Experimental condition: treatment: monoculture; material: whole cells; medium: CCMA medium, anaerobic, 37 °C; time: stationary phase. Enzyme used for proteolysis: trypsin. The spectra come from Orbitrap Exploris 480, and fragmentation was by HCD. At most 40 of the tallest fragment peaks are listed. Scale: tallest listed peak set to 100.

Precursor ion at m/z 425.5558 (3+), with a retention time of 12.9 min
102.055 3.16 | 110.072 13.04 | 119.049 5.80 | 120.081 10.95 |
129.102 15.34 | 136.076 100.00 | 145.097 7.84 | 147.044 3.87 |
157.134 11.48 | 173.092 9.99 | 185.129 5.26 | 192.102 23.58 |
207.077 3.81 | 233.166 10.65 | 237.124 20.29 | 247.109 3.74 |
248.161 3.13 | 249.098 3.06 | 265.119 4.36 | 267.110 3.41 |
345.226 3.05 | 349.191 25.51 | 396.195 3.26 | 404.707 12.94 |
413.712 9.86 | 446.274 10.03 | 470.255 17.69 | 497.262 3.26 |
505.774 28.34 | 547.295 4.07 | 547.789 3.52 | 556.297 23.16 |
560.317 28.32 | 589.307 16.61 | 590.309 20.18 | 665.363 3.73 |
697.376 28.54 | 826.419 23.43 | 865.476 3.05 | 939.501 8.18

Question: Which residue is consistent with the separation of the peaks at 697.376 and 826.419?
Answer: Between the peaks lies a gap of 129.043, matching glutamate (E), for which the residue mass is 129.043.

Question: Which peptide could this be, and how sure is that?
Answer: YTALEHNTIRG - 99%

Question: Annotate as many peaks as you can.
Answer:
102.055	imm(E)
110.072	imm(H)
136.076	imm(Y)
145.097	int(TA-CO)
157.134	int(AL-CO)
173.092	int(TA)
185.129	int(AL)
237.124	a_2
247.109	b_2-H2O
249.098	int(EH-H2O)
265.119	b_2
267.110	int(EH)
345.226	y_3
349.191	y_6²⁺
404.707	y_7-H2O²⁺
413.712	y_7²⁺
446.274	y_4
470.255	y_8²⁺
497.262	y_9-NH3²⁺
505.774	y_9²⁺
547.295	y_10-H2O²⁺
547.789	y_10-NH3²⁺
556.297	y_10²⁺
560.317	y_5
697.376	y_6
826.419	y_7
939.501	y_8